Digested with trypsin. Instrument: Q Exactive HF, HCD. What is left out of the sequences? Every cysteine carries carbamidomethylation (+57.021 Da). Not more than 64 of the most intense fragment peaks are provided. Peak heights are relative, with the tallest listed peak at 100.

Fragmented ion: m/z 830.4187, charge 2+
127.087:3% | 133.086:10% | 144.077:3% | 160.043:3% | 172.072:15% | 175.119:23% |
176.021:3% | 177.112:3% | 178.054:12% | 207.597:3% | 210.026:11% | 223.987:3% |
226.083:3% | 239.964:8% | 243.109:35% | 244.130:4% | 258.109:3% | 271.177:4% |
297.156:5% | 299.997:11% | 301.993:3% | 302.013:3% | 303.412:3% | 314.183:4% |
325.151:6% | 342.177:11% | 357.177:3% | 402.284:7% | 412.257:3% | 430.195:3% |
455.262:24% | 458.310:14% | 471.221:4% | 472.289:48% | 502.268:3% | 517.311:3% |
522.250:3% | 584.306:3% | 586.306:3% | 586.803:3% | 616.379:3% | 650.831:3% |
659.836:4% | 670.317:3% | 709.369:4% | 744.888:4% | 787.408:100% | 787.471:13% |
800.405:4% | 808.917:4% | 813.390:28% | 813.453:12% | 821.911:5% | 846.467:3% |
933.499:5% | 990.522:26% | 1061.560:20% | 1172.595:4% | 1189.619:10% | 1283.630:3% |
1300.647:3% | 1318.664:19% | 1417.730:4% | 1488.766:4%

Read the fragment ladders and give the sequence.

The neutral mass is 1658.823 Da for the 2+ precursor at m/z 830.4187.

y series, read from the C-terminus, starting from water plus a proton (19.018):
y1 175.119: +156.101 = R
y3 402.284: +227.165 = tentatively K + V, order unknown
y4 517.311: +115.027 = D
y5 616.379: +99.068 = V
y7 846.467: +230.088 = tentatively E + T, order unknown
y8 933.499: +87.032 = S
y9 990.522: +57.023 = G
y10 1061.560: +71.038 = A
y11 1189.619: +128.059 = Q
y12 1318.664: +129.045 = E
y13 1417.730: +99.066 = V
y14 1488.766: +71.036 = A
Beyond the last y ion, up to the whole peptide (MH+): 171.06 = tentatively G + N, order unknown

b series, reading in from the N-terminus, initial value a proton (1.007):
b? 172.072: +171.065 = tentatively G + N, order unknown
b? 243.109: +71.037 = A
b? 342.177: +99.068 = V
b? 471.221: +129.044 = E
b? 670.317: +199.096 = tentatively A + Q, order unknown

That gives {171.065}AVEQAGS{230.088}VD{227.165}R; these steps do not settle the rest.

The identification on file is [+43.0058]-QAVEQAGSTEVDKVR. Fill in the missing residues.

Gap 171.065 -> [+43.0058]-Q (171.064)
Gap 230.088 -> TE (230.090)
Gap 227.165 -> KV (227.163)
Calculated mass 1658.822 Da; observed 1658.823 Da.

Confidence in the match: fairly confident, 90%
Peaks accounted for:
144.077  a1+
172.072  b1+
175.119  y1+
226.083  b2-NH3+
243.109  b2+
244.130  internal-DK
258.109  internal-EQ
314.183  a3+
325.151  b3-NH3+
342.177  b3+
357.177  internal-VEQ
402.284  y3+
471.221  b4+
517.311  y4+
586.306  y11-H2O++
586.803  y11-NH3++
616.379  y5+
650.831  y12-H2O++
659.836  y12++
670.317  b6+
709.369  y13++
744.888  y14++
821.911  prec-NH3++
846.467  y7+
933.499  y8+
990.522  y9+
1061.560  y10+
1172.595  y11-NH3+
1189.619  y11+
1300.647  y12-H2O+
1318.664  y12+
1417.730  y13+
1488.766  y14+